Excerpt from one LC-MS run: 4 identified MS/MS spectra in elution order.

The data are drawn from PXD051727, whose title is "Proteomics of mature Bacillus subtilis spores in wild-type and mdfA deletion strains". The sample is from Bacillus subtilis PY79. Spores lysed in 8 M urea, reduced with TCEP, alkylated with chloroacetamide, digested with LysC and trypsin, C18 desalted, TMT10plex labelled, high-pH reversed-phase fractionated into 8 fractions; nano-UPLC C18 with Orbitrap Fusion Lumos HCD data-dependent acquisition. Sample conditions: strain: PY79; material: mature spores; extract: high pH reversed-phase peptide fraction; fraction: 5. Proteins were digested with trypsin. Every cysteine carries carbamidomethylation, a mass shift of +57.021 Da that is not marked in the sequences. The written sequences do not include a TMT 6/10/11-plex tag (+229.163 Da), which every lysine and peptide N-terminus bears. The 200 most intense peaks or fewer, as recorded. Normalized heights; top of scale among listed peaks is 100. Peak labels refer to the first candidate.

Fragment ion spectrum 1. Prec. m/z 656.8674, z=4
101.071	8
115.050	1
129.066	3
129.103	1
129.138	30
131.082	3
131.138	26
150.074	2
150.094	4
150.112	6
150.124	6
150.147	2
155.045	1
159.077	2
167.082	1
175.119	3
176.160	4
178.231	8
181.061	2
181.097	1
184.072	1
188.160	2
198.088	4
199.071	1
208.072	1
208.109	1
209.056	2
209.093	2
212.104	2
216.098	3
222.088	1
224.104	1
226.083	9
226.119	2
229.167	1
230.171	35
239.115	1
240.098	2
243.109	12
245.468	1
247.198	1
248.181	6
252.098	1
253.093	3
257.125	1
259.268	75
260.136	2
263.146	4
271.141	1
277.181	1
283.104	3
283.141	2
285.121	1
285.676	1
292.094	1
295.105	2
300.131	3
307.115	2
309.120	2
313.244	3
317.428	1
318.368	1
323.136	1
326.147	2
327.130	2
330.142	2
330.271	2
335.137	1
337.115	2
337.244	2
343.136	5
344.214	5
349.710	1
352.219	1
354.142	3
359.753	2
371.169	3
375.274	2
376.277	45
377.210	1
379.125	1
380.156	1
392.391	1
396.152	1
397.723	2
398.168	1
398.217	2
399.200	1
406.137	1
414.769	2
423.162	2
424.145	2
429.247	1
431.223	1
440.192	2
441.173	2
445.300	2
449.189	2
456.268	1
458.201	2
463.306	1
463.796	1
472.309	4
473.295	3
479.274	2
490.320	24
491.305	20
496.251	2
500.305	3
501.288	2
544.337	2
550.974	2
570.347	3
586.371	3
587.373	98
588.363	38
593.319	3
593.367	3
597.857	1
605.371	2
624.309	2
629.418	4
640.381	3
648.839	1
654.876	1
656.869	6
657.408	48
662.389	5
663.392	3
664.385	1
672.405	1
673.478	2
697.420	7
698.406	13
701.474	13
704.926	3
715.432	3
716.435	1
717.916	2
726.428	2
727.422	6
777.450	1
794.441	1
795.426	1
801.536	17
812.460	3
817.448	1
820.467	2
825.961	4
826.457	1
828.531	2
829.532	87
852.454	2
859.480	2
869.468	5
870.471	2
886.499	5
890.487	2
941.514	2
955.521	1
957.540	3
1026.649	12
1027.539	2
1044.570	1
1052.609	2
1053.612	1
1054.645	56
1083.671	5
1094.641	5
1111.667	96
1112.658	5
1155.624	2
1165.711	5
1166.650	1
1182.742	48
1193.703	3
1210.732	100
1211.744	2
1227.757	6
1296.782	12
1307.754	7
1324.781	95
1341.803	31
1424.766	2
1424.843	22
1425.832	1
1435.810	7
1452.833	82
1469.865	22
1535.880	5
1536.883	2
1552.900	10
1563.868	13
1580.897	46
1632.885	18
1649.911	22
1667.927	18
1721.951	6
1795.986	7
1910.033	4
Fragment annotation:
- 376.277: y1+
- 490.320: y2+
- 587.373: y3+
- 715.432: y4+
- 886.499: y6+
- 957.540: y7+
- 479.274: y7++
- 1044.570: y8+
- 344.214: b1+
- 701.474: b2+
- 829.532: b3+
- 463.796: b4++
- 1054.645: b5+
- 1111.667: b6+
- 1210.732: b7+
- 1324.781: b8+
- 1452.833: b9+
- 1580.897: b10+
- 1667.927: b11+
- 1795.986: b13+
- 1910.033: b14+
- 955.521: b14++
- 472.309: y2-H2O+
- 473.295: y2-NH3+
- 570.347: y3-NH3+
- 285.676: y3-NH3++
- 697.420: y4-H2O+
- 698.406: y4-NH3+
- 349.710: y4-NH3++
- 869.468: y6-NH3+
- 1027.539: y8-NH3+
- 1094.641: b6-NH3+
- 1193.703: b7-NH3+
- 1307.754: b8-NH3+
- 1435.810: b9-NH3+
- 717.916: b9-H2O++
- 1563.868: b10-NH3+
- 1649.911: b11-H2O+
- 825.961: b11-NH3++
- 1721.951: b12-NH3+
- 673.478: a2+
- 801.536: a3+
- 1026.649: a5+
- 1083.671: a6+
- 1182.742: a7+
- 1296.782: a8+
- 1424.843: a9+
- 1552.900: a10+
- 656.869: prec++++
- 129.066: int(AG)
- 131.082: int(SA-CO)
- 159.077: int(SA)
- 198.088: int(QS-H2O)
- 212.104: int(PN)
- 216.098: int(QS)
- 226.119: int(QP)
- 243.109: int(NQ)
- 257.125: int(QQ)
- 271.141: int(GVN)
- 283.141: int(PQG)
- 300.131: int(GNQ)
- 330.142: int(SAGN)
- 371.169: int(NQQ)
- 399.200: int(QGVN)
- 458.201: int(NQQS)
- 496.251: int(PQGVN)
- 624.309: int(PQGVNQ)
- 101.071: Imm-Q
- 230.171: cleaved tag
- 129.138: reporter
- 131.138: reporter
- 716.435: y4+ isotope
- 826.457: b11-NH3++ isotope
- 870.471: y6-NH3+ isotope
- 1211.744: b7+ isotope
Leading candidate: NKQPQGVNQQSAGNQPNK
Conf.: 99%
Modified residues: only the fixed ones
Matched intensity: 70%
Bond coverage: 17 of 17
Protein's organism: Bacillus subtilis
Measured neutral mass: 2623.440 Da

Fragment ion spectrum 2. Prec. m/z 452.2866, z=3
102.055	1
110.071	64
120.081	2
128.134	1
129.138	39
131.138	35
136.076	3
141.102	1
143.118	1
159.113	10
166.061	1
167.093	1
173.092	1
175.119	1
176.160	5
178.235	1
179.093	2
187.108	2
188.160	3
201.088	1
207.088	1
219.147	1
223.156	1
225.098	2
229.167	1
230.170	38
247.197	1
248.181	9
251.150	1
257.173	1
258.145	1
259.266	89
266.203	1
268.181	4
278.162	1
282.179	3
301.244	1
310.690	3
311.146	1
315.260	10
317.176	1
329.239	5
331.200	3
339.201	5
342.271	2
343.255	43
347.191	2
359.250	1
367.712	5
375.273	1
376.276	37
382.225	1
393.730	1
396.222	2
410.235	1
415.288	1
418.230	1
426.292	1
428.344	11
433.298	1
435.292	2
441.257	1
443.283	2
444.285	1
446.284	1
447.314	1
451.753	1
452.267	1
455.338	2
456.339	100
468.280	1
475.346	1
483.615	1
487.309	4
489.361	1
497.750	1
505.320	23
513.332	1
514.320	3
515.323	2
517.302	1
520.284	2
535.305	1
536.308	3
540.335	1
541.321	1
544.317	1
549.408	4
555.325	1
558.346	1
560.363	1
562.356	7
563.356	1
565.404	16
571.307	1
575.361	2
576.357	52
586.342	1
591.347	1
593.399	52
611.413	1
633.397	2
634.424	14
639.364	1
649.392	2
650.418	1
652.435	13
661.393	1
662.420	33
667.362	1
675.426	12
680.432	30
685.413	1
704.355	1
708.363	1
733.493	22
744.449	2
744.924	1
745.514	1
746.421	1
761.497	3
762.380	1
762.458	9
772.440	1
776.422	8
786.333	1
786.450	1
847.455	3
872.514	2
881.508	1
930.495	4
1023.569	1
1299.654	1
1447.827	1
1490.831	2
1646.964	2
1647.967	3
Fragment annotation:
- 376.276: y1+
- 505.320: y2+
- 576.357: y3+
- 675.426: y4+
- 762.458: y5+
- 343.255: b1+
- 456.339: b2+
- 593.399: b3+
- 680.432: b4+
- 359.250: y1-NH3+
- 487.309: y2-H2O+
- 558.346: y3-H2O+
- 744.449: y5-H2O+
- 881.508: y6-H2O+
- 441.257: y6-H2O++
- 662.420: b4-H2O+
- 761.497: b5-H2O+
- 315.260: a1+
- 428.344: a2+
- 565.404: a3+
- 652.435: a4+
- 446.284: prec-H2O+++
- 159.113: int(SV-CO)
- 173.092: int(AE-CO)
- 187.108: int(SV)
- 201.088: int(AE)
- 207.088: int(HS-H2O)
- 223.156: int(IH-CO)
- 225.098: int(HS)
- 251.150: int(IH)
- 258.145: int(SVA)
- 102.055: Imm-E
- 110.071: Imm-H
- 230.170: cleaved tag
- 128.134: reporter
- 129.138: reporter
- 131.138: reporter
Leading candidate: LIHSVAEK
Conf.: 99%
Modified residues: only the fixed ones
Matched intensity: 69%
Bond coverage: 7 of 7
Protein's organism: Bacillus subtilis
Measured neutral mass: 1353.838 Da

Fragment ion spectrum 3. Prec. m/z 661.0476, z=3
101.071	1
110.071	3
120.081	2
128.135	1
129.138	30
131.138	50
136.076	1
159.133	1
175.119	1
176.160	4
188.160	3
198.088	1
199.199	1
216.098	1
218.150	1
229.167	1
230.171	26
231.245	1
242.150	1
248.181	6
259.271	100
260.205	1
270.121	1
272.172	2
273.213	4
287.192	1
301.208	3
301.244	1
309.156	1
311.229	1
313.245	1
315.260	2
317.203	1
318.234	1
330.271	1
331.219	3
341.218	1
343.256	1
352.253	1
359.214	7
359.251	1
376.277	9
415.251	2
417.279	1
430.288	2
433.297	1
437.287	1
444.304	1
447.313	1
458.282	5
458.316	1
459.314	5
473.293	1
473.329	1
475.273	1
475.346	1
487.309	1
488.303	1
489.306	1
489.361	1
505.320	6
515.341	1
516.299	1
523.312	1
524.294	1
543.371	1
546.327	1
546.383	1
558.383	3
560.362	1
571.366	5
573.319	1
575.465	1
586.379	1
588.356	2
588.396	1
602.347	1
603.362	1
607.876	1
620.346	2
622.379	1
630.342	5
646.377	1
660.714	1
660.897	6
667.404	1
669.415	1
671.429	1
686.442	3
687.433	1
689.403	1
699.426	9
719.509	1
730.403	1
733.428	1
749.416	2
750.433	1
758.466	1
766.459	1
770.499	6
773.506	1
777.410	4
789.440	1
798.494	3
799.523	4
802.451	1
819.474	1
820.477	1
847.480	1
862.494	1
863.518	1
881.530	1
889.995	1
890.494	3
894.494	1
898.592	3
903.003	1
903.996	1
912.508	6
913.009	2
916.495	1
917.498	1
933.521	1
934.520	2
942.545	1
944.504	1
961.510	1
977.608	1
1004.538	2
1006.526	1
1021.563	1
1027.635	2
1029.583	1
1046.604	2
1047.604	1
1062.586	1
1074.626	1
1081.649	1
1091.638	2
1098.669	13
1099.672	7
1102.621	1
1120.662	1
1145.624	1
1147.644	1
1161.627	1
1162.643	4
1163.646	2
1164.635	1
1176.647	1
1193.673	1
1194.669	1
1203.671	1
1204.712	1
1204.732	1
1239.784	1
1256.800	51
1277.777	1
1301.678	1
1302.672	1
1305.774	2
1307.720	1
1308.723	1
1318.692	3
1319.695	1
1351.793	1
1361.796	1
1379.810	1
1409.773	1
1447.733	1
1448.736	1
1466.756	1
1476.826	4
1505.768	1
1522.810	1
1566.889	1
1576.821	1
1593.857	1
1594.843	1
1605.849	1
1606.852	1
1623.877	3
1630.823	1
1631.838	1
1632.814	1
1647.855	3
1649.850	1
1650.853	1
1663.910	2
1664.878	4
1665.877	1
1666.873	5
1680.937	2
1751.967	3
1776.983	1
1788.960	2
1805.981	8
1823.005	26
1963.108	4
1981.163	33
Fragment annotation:
- 376.277: y1+
- 505.320: y2+
- 620.346: y3+
- 977.608: y4+
- 1091.638: y5+
- 546.327: y5++
- 1204.732: y6+
- 1351.793: y7+
- 733.428: y8++
- 1566.889: y9+
- 1680.937: y10+
- 301.208: b1+
- 415.251: b2+
- 516.299: b3+
- 630.342: b4+
- 777.410: b5+
- 890.494: b6+
- 1004.538: b7+
- 1361.796: b8+
- 1476.826: b9+
- 359.251: y1-NH3+
- 487.309: y2-H2O+
- 1074.626: y5-NH3+
- 667.404: y7-H2O++
- 1663.910: y10-NH3+
- 730.403: b9-NH3++
- 273.213: a1+
- 488.303: a3+
- 602.347: a4+
- 749.416: a5+
- 120.081: Imm-F
- 230.171: cleaved tag
- 128.135: reporter
- 129.138: reporter
- 131.138: reporter
- 489.306: a3+ isotope
Leading candidate: ANTNFLNKDEK
Conf.: 90%
Modified residues: only the fixed ones
Matched intensity: 28%
Bond coverage: 10 of 10
Protein's organism: Bacillus subtilis
Measured neutral mass: 1980.121 Da

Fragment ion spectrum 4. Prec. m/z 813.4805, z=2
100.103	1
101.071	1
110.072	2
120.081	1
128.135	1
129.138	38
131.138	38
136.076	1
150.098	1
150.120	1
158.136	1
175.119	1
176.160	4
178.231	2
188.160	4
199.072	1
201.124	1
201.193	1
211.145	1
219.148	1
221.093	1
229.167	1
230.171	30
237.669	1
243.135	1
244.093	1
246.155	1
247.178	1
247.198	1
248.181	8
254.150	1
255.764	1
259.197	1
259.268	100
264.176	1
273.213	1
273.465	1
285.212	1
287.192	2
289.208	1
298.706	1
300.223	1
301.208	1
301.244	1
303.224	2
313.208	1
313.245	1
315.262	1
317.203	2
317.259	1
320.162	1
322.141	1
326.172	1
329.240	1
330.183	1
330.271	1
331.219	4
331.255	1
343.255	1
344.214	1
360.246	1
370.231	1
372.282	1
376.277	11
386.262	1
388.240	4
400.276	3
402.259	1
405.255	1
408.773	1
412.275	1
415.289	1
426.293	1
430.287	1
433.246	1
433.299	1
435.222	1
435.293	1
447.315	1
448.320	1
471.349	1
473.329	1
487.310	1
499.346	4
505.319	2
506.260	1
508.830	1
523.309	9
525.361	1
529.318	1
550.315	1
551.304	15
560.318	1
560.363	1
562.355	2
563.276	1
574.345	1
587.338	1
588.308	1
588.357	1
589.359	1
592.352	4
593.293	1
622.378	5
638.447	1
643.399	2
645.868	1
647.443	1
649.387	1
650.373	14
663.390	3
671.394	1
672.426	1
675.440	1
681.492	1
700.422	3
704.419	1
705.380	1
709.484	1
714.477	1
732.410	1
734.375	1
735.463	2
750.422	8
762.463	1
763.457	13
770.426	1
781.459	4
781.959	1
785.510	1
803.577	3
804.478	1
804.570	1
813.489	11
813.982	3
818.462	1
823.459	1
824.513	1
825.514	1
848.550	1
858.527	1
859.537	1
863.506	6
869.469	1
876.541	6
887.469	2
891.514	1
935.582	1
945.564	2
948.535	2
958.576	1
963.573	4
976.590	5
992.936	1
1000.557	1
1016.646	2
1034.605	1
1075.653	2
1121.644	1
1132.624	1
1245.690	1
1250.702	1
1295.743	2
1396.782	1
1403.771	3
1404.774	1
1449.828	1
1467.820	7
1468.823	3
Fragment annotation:
- 376.277: y1+
- 505.319: y2+
- 592.352: y3+
- 663.390: y4+
- 750.422: y5+
- 863.506: y6+
- 976.590: y7+
- 1075.653: y8+
- 1295.743: y10+
- 331.219: b1+
- 388.240: b2+
- 551.304: b3+
- 650.373: b4+
- 763.457: b5+
- 876.541: b6+
- 963.573: b7+
- 1034.605: b8+
- 1121.644: b9+
- 487.310: y2-H2O+
- 574.345: y3-H2O+
- 732.410: y5-H2O+
- 958.576: y7-H2O+
- 370.231: b2-H2O+
- 858.527: b6-H2O+
- 945.564: b7-H2O+
- 303.224: a1+
- 360.246: a2+
- 523.309: a3+
- 622.378: a4+
- 735.463: a5+
- 848.550: a6+
- 935.582: a7+
- 804.478: prec-H2O++
- 320.162: int(GYV)
- 433.246: int(GYVL)
- 136.076: Imm-Y
- 230.171: cleaved tag
- 128.135: reporter
- 129.138: reporter
- 131.138: reporter
- 859.537: b6-H2O+ isotope
Leading candidate: TGYVLLSASEK
Conf.: 99%
Modified residues: only the fixed ones
Matched intensity: 51%
Bond coverage: 10 of 10
Protein's organism: Bacillus subtilis
Measured neutral mass: 1624.946 Da